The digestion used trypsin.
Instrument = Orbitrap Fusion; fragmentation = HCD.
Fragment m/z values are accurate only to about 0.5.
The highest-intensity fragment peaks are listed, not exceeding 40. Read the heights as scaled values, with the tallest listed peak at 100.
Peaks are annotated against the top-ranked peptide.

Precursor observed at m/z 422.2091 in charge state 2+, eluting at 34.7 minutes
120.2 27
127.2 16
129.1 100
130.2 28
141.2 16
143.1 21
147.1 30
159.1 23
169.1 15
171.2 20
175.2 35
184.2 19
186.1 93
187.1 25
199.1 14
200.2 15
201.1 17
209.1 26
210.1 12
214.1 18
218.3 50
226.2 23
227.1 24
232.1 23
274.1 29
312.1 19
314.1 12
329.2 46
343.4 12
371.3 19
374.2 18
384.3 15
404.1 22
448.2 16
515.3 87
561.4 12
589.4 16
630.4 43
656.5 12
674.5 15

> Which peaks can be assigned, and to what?
- y1 +R, 175.2
- y2 +G, 232.1
- y4 +WP, 515.3
- y5 +D, 630.4
- b2 +NV, 214.1
- b3-NH3, 312.1
- a2, 186.1
- y3 or b3, 329.2
- imm W, 159.1

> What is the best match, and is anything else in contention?
NVDWPGR (high)

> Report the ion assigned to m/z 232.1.
The peak at m/z 232.1 is the ion y2, which here means the last 2 residues (GR), charge 1+.

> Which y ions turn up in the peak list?
y1, y2, y4 and y5.